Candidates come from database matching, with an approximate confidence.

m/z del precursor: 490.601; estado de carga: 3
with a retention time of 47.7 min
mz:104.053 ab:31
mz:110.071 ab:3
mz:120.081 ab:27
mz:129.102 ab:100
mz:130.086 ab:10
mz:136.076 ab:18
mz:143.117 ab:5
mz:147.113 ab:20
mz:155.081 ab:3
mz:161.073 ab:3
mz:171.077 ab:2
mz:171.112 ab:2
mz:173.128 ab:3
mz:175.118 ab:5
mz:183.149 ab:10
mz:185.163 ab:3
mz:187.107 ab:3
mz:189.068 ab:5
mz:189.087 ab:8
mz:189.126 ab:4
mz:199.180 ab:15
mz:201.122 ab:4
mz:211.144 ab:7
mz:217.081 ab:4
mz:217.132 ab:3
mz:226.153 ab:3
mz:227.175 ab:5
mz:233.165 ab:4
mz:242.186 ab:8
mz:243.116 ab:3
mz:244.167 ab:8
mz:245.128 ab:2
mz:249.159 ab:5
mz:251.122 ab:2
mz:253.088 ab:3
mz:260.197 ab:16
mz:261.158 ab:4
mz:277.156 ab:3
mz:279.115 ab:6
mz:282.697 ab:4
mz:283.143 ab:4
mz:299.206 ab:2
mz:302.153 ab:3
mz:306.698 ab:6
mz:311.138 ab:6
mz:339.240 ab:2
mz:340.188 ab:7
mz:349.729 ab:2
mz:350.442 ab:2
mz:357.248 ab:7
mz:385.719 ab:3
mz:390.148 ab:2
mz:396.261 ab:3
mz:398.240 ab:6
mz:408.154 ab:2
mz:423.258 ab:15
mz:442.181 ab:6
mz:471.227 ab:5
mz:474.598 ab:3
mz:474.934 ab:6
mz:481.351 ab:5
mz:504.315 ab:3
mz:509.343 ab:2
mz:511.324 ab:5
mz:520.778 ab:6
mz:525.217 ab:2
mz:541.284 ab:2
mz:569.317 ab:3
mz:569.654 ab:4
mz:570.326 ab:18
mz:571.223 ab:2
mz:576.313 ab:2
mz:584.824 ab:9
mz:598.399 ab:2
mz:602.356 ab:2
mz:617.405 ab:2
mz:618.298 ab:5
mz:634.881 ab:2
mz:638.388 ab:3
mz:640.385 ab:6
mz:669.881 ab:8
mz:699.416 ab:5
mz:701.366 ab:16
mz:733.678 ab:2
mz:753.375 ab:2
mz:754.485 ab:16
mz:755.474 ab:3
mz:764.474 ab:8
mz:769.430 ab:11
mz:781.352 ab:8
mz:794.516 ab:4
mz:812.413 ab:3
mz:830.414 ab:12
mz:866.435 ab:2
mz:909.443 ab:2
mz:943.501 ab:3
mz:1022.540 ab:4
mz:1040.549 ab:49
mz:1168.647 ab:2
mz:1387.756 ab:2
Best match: MGLKPIEMFYLK
Certainty: firm
Other possibilities: none close
Calculated monoisotopic mass: 1468.7822 Da
Share of listed intensity explained: 68%
Observed mass: 1468.781 Da
Stretches of unproven order: none
Peak labels: y1 147.113 | y2 260.197 | y3 423.258 | y4 570.326 | y5 701.366 | y6 830.414 | y7 943.501 | y8 1040.549 | y8^2+ 520.778 | y9 1168.647 | y9^2+ 584.824 | y11^2+ 669.881 | b2 189.068 | b3 302.153 | b6 640.385 | b7 769.430 | y1-H2O 129.102 | y1-NH3 130.086 | y2-H2O 242.186 | y4-NH3^2+ 277.156 | y6-H2O 812.413 | y8-H2O 1022.540 | y9-NH3^2+ 576.313 | a2 161.073 | int GL-CO 143.117 | int GL 171.112 | int PI-CO 183.149 | int PI 211.144 | int MF-CO 251.122 | int MF 279.115 | int FY-CO 283.143 | int GLK 299.206 | int FY 311.138 | int LKP 339.240 | int PIE 340.188 | int GLKP 396.261 | int MFY 442.181 | int PIEM 471.227 | int EMFY 571.223 | int PIEMF 618.298 | Imm-M 104.053 | Imm-F 120.081 | Imm-Y 136.076

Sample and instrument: Experimental condition: run type: standard. The technique used to fragment the peptides was HCD. Origin: chemical peptide synthesis.